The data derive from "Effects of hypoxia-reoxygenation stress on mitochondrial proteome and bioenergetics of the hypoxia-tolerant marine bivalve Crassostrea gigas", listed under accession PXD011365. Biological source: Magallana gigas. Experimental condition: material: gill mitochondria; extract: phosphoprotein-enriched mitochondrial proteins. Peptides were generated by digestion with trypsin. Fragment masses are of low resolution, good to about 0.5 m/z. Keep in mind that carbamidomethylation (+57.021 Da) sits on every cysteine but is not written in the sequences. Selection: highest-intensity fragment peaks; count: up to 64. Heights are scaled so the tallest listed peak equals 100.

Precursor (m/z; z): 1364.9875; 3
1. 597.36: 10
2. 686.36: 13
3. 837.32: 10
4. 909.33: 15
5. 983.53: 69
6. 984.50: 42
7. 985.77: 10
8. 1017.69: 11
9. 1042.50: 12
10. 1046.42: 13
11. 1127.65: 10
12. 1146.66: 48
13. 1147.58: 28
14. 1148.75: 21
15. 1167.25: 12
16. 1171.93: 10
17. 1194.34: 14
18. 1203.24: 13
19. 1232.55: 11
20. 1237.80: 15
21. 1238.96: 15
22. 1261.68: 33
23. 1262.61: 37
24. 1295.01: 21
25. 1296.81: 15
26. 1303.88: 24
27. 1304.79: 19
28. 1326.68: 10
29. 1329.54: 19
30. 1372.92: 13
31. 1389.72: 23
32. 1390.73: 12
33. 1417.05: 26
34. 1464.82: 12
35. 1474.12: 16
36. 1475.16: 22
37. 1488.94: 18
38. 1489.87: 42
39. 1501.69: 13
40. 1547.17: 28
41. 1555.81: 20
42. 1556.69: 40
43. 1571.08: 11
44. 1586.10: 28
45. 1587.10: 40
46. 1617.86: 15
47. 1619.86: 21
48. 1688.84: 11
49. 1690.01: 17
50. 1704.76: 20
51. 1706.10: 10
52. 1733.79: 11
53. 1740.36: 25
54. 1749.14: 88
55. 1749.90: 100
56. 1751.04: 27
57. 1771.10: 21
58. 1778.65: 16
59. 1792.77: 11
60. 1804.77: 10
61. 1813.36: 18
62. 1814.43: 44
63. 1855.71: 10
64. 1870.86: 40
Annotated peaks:
y6	686.36
y9	983.53
y10	1146.66
y11	1261.68
y12	1389.72
y13	1488.94
y14	1617.86
y15	1688.84
y28 2+	1586.10
y31 2+	1749.14
y32 2+	1813.36
y35 3+	1303.88
b6	597.36
b22 2+	1203.24
b26 2+	1417.05
b27 2+	1474.12
b28 2+	1555.81
b31 2+	1704.76
y9 iso1	984.50
y10 iso1	1147.58
y12 iso1	1390.73
Assignment: LAGILEPNDGTCHLNGEGYYTEAEVQDYPSIGQIIQK [90%]
Modifications: only the fixed ones | Monoisotopic mass: 4091.9422 Da | Intensity explained: 39% | Backbone bonds with an ion: 12 of 36 | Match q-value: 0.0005 | Residues whose order the peaks leave open: L1-A2, G3-L5, P7-D9, G10-E22, P29-I31, G32-K37